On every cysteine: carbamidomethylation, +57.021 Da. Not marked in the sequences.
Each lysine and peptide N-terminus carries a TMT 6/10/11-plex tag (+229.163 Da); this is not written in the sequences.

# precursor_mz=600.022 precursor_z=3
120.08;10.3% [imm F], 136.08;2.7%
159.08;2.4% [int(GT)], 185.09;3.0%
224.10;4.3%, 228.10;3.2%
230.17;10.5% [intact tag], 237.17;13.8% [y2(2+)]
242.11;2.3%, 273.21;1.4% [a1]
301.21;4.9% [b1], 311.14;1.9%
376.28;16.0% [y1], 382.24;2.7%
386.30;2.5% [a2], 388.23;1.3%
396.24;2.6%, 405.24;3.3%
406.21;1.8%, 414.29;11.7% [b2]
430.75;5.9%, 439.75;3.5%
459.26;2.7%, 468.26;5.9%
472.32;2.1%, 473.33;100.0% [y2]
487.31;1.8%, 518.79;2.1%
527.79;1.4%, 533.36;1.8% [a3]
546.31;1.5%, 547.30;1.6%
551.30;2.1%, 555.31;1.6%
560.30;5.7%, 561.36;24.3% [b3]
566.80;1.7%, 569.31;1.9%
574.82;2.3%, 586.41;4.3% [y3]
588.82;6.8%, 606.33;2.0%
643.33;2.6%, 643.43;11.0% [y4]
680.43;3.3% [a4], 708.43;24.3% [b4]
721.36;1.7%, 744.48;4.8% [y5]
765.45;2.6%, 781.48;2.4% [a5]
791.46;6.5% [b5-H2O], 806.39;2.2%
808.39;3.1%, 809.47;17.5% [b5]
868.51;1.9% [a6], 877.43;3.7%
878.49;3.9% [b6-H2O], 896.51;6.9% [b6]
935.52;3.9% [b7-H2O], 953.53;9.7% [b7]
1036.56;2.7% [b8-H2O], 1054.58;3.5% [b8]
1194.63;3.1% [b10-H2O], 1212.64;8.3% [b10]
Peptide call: AIFFTSGTTGLPK
Assignment confidence: near certain, 99%
Chemical formula: C79[13C]8H138N16[15N]2O22; Calculated mass: 1797.0442 Da; Share of listed intensity explained: 76%; Backbone bonds with an ion: 12 of 12; Measured neutral mass: 1797.044 Da

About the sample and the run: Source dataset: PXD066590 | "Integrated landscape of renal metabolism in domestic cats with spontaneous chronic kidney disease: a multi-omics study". The sample was prepared from Felis catus. Protease: trypsin. Data acquired on Orbitrap Fusion Lumos.